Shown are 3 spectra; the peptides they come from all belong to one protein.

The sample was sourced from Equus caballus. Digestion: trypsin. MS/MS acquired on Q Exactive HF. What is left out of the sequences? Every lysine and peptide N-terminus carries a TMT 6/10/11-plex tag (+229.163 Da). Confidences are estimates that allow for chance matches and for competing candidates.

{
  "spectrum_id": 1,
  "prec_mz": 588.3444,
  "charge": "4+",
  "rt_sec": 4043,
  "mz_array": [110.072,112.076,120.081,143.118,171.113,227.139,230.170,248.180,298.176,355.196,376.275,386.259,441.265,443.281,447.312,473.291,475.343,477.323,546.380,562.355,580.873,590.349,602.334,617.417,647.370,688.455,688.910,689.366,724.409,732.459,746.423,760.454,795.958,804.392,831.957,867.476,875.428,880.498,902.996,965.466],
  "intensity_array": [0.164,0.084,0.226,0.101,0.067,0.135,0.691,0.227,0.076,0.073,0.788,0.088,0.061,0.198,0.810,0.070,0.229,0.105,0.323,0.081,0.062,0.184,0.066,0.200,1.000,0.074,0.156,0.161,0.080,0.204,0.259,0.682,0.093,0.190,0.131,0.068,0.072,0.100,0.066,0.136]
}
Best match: GVGFGLVDSEKDAAVAK
Assignment confidence: very high, 99%
Could also be: none in contention
What each peak is: 376.275 [y1] | 447.312 [y2] | 546.380 [y3] | 617.417 [y4] | 688.455 [y5] | 580.873 [y7^2] | 688.910 [y9^2] | 746.423 [y10^2] | 795.958 [y11^2] | 386.259 [b2] | 443.281 [b3] | 590.349 [b4] | 647.370 [b5] | 760.454 [b6] | 831.957 [b12^2] | 867.476 [b13^2] | 902.996 [b14^2] | 562.355 [a4] | 732.459 [a6] | 143.118 [internal-GL-CO] | 171.113 [internal-GL] | 473.291 [internal-KD] | 602.334 [internal-EKD] | 689.366 [internal-DSEK] | 120.081 [imm. F] | 230.170 [intact tag]

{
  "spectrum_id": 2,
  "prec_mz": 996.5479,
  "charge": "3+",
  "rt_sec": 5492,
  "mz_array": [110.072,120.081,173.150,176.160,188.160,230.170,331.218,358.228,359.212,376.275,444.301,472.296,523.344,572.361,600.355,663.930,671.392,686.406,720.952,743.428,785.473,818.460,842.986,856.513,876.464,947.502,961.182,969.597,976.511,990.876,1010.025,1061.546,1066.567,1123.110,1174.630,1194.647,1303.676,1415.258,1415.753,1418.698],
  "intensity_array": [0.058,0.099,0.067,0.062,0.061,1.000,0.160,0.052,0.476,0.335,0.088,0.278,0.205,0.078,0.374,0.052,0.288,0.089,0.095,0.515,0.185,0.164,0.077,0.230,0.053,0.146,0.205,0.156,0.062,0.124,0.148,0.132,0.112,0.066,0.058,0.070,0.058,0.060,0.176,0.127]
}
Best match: ELQAFENLEDENKLIGYFK
Assignment confidence: very high, 99%
Could also be: none in contention
What each peak is: 376.275 [y1] | 523.344 [y2] | 686.406 [y3] | 743.428 [y4] | 856.513 [y5] | 969.597 [y6] | 663.930 [y7^2] | 720.952 [y8^2] | 785.473 [y9^2] | 842.986 [y10^2] | 1194.647 [y16^2] | 359.212 [b1] | 472.296 [b2] | 600.355 [b3] | 671.392 [b4] | 818.460 [b5] | 947.502 [b6] | 1061.546 [b7] | 1174.630 [b8] | 1303.676 [b9] | 1418.698 [b10] | 1010.025 [b13^2] | 1066.567 [b14^2] | 1123.110 [b15^2] | 331.218 [a1] | 444.301 [a2] | 572.361 [a3] | 990.876 [p-NH3^3] | 120.081 [imm. F] | 230.170 [intact tag]

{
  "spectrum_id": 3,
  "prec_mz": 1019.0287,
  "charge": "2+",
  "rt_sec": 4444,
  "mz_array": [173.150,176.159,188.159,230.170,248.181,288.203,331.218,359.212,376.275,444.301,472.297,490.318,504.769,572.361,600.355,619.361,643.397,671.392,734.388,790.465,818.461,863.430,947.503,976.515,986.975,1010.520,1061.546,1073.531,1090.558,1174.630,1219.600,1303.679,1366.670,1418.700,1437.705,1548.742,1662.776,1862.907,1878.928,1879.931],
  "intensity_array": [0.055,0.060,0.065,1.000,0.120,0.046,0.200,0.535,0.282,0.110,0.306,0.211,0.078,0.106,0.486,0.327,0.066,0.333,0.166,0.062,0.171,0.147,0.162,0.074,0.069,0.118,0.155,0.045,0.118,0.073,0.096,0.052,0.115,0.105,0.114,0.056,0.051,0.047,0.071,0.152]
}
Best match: ELQAFENLEDENK
Assignment confidence: very high, 99%
Could also be: none in contention
What each peak is: 376.275 [y1] | 490.318 [y2] | 619.361 [y3] | 734.388 [y4] | 863.430 [y5] | 976.515 [y6] | 1090.558 [y7] | 1219.600 [y8] | 1366.670 [y9] | 1437.705 [y10] | 359.212 [b1] | 472.297 [b2] | 600.355 [b3] | 671.392 [b4] | 818.461 [b5] | 947.503 [b6] | 1061.546 [b7] | 1174.630 [b8] | 1303.679 [b9] | 1418.700 [b10] | 1073.531 [y7-NH3] | 1548.742 [y11-NH3] | 331.218 [a1] | 444.301 [a2] | 572.361 [a3] | 643.397 [a4] | 790.465 [a5] | 1010.520 [p-NH3^2] | 230.170 [intact tag]

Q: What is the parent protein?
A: Calsequestrin (CASQ1, A0A9L0SWM0).

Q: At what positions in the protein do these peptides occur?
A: GVGFGLVDSEKDAAVAK (103-119), ELQAFENLEDENK (169-181), ELQAFENLEDENKLIGYFK (169-187).

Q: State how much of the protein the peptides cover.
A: Sequence coverage: 36/396 residues, 9%.